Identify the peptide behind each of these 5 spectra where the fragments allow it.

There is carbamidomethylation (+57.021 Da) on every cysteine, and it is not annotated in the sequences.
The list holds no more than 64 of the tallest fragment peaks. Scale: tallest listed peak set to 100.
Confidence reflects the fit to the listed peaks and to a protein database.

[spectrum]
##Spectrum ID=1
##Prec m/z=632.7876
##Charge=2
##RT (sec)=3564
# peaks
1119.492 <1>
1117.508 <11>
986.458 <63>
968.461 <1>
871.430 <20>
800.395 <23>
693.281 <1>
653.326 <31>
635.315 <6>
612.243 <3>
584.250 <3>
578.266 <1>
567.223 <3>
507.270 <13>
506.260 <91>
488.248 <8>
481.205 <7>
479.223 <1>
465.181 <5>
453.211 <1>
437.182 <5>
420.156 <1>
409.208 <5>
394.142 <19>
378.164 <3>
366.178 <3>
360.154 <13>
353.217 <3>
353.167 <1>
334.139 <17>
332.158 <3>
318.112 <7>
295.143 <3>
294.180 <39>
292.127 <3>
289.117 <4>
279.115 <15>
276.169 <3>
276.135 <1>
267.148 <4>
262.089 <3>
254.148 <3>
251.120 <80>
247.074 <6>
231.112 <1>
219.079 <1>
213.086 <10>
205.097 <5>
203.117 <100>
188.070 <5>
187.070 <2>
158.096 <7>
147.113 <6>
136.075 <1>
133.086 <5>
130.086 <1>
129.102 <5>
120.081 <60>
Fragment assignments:
506.260 → y4
251.120 → a2
986.458 → y8
120.081 → imm(F)
294.180 → y2
653.326 → y5
800.395 → y6
871.430 → y7
394.142 → b3
334.139 → int. DAF
279.115 → b2
360.154 → int. FPD
1117.508 → y9
213.086 → int. PD
488.248 → y4-H2O
318.112 → int. MDA
481.205 → int. DAFF
147.113 → y1
247.074 → int. MD
635.315 → y5-H2O
129.102 → y1-H2O
409.208 → y3
437.182 → a4
465.181 → b4
267.148 → int. FF-CO
276.169 → y2-H2O
295.143 → int. FF
366.178 → int. AFF
612.243 → b5
584.250 → a5
187.070 → int. DA
130.086 → y1-NH3
219.079 → int. MD-CO
First choice: FMDAFFPDFK
Conf.: confident
Modified residues: none
Molecular formula: C63H81N11O15S
Calculated mass: 1263.5634 Da
Mass error: -2.2 ppm
Explained intensity: 77%
Organism: Homo sapiens
Residues the ladder does not order: none

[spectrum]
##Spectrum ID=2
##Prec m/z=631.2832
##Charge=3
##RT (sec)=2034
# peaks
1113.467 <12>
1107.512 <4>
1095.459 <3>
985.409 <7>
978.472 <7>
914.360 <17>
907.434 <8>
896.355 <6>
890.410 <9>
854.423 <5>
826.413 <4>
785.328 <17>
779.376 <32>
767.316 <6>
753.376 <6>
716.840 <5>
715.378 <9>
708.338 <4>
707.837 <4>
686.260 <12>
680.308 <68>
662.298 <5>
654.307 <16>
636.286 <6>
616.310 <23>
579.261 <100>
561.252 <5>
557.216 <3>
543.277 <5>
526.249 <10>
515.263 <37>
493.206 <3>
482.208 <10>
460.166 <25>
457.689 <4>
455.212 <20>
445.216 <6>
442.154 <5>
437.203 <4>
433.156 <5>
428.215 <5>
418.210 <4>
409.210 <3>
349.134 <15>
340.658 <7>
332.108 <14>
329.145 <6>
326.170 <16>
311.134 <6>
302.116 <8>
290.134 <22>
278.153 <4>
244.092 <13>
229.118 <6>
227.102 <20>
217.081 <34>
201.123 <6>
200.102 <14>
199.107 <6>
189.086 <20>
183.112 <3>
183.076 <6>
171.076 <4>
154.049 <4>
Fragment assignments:
579.261 → y5
680.308 → y6
515.263 → y5-CH4SO
217.081 → b2
779.376 → y7
460.166 → b4
616.310 → y6-CH4SO
290.134 → y5^2
227.102 → int. PE
189.086 → a2
455.212 → int. PEVE
785.328 → b7
654.307 → int. PEVEAQ
326.170 → int. PEV
332.108 → b3
200.102 → int. AQ
244.092 → int. DQ
686.260 → b6
1113.467 → b10
482.208 → y4
526.249 → int. PEVEA
890.410 → y8-NH3
715.378 → y7-CH4SO
907.434 → y8
302.116 → int. PGM[+15.9949]
340.658 → y6^2
985.409 → b9
978.472 → y9
311.134 → int. EAQ-H2O
229.118 → int. EV
199.107 → int. TP
445.216 → y8-H2O^2
201.123 → int. VT
896.355 → b8-H2O
329.145 → int. EAQ
767.316 → b7-H2O
428.215 → int. VEAQ
716.840 → y13^2
662.298 → y6-H2O
442.154 → b4-H2O
433.156 → int. PGM[+15.9949]M
1107.512 → y10
418.210 → y4-CH4SO
708.338 → y13-H2O^2 M+1
278.153 → y2
707.837 → y13-H2O^2
1095.459 → b10-H2O
183.112 → int. VT-H2O
557.216 → b5
First choice: SEDQPEVEAQVTPGM[+15.9949]MK
Conf.: probable
Runners-up: SEDQPEVEAQVTPGMM[+15.9949]K (unlikely)
Modified residues: oxidation on M15
Molecular formula: C77H126N20O31S2
Calculated mass: 1890.8339 Da
Mass error: -3.3 ppm
Explained intensity: 88%
Organism: Homo sapiens
Residues the ladder does not order: S1-E2, G14-M15, M16-K17

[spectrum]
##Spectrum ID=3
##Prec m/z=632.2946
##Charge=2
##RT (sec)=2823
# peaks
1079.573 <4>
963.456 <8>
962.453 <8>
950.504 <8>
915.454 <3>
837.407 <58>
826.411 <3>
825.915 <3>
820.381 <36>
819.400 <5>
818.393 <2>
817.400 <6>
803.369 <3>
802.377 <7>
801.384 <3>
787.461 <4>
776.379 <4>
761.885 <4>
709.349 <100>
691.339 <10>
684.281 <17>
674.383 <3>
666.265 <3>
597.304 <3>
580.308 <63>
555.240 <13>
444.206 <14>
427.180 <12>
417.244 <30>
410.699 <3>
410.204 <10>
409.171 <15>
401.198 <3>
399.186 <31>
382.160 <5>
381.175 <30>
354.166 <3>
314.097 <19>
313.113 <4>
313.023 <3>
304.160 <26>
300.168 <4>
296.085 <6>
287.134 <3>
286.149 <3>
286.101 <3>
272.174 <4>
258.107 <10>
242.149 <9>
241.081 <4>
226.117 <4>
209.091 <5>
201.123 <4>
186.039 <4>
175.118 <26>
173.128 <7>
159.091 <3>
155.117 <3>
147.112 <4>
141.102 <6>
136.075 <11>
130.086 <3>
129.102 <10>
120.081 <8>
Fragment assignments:
709.349 → y5
580.308 → y4
837.407 → y6
820.381 → y6-NH3
399.186 → a4
417.244 → y3
304.160 → y2
175.118 → y1
314.097 → b3
684.281 → b6
409.171 → b4-H2O
444.206 → int. DSLQ
555.240 → b5
427.180 → b4
136.075 → imm(Y)
258.107 → int. QE
691.339 → y5-H2O
410.204 → y6-H2O^2
242.149 → int. LQ
173.128 → int. SL-CO
296.085 → b3-H2O
819.400 → y6-H2O
201.123 → int. SL
410.699 → y6-NH3^2
286.149 → y2-H2O
287.134 → y2-NH3
286.101 → a3
666.265 → b6-H2O
First choice: [-17.0265]-QDSLQEYLER
Conf.: confident
Modified residues: cyclisation to pyroglutamate on the N-terminus
Molecular formula: C54H82N14O21
Calculated mass: 1262.5779 Da
Mass error: -2.6 ppm
Explained intensity: 75%
Organism: Homo sapiens
Residues the ladder does not order: Q1-S3

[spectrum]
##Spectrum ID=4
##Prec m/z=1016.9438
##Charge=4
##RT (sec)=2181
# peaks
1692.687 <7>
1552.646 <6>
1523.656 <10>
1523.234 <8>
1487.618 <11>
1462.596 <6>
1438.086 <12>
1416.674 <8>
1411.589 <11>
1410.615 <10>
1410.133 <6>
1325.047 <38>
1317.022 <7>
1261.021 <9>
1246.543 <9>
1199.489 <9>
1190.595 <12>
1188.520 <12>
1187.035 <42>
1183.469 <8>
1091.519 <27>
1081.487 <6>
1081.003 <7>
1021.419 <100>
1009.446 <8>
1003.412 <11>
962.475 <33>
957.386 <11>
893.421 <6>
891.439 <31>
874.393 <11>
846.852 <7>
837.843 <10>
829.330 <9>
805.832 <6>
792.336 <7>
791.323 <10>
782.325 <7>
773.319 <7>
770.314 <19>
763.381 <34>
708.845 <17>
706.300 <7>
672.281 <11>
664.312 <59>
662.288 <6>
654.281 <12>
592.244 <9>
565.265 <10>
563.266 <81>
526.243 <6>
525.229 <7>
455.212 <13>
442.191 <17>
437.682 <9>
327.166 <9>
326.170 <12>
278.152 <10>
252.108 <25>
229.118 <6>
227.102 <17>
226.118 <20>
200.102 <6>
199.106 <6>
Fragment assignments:
1021.419 → b9
563.266 → y5
664.312 → y6
1187.035 → y21^2
1325.047 → b23^2
763.381 → y7
962.475 → y9
891.439 → y8
1091.519 → y10
252.108 → b2
226.118 → int. PQ
227.102 → int. EP
708.845 → y13^2
442.191 → int. PQTD
455.212 → int. PEVE
1190.595 → y11
1438.086 → b25^2
326.170 → int. PEV
672.281 → int. PQTDTE
1487.618 → b26^2
1003.412 → b9-H2O
791.323 → b7
278.152 → y2
837.843 → b15-H2O^2
437.682 → b8-H2O^2
327.166 → int. PQT
1261.021 → b22^2
1246.543 → b11
1416.674 → y13
782.325 → b14^2
1692.687 → b15
773.319 → b7-H2O
846.852 → b15^2
1081.003 → y19^2
662.288 → b6
199.106 → int. TP
1462.596 → b13
1410.133 → y25^2
229.118 → int. EV
200.102 → int. AQ
First choice: HNPPSEETEPQTDTEPN[+0.9840]ERSEDQPEVEAQVTPGMMK
Conf.: likely
Runners-up: HNPPSEETEPQTDTEPNERSEDQ[+0.9840]PEVEAQVTPGMMK (unlikely)
Organism: Homo sapiens

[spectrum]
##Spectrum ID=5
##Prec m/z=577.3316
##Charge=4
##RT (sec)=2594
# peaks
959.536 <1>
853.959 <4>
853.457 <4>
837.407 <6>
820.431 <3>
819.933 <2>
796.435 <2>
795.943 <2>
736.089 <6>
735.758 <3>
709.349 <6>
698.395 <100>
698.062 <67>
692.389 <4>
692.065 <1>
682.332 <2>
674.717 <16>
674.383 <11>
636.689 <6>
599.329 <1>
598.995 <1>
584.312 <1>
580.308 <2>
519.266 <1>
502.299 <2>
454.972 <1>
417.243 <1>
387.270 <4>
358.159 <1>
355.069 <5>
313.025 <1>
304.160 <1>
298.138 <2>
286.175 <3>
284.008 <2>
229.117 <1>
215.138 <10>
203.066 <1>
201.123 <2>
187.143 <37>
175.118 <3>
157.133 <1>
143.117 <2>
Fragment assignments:
698.395 → y17^3 M+1
698.062 → y17^3
187.143 → a2
674.717 → y16^3 M+1
674.383 → y16^3
215.138 → b2
736.089 → y18^3 M+1
636.689 → y15^3
387.270 → y3
735.758 → y18^3
175.118 → y1
286.175 → b3
820.431 → y13^2 M+1
819.933 → y13^2
502.299 → y4
599.329 → y14^3 M+1
584.312 → y9^2
598.995 → y14^3
First choice: TLALLRPNLFHERKDDVLR
Conf.: confident
Modified residues: none
Molecular formula: C103H172N32O28
Calculated mass: 2305.3019 Da
Mass error: -2.0 ppm
Explained intensity: 83%
Organism: Homo sapiens
Residues the ladder does not order: P7-F10, H11-D15, V17-L18
Looks chimeric with: DSLQEYLER (2+, m/z 576.78): b2 203.066, y2 304.160, y3 417.243, y4 580.308, y5 709.349, y6 837.407

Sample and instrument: Species of origin: Homo sapiens. Proteolysis: trypsin. Precursors were fragmented using HCD.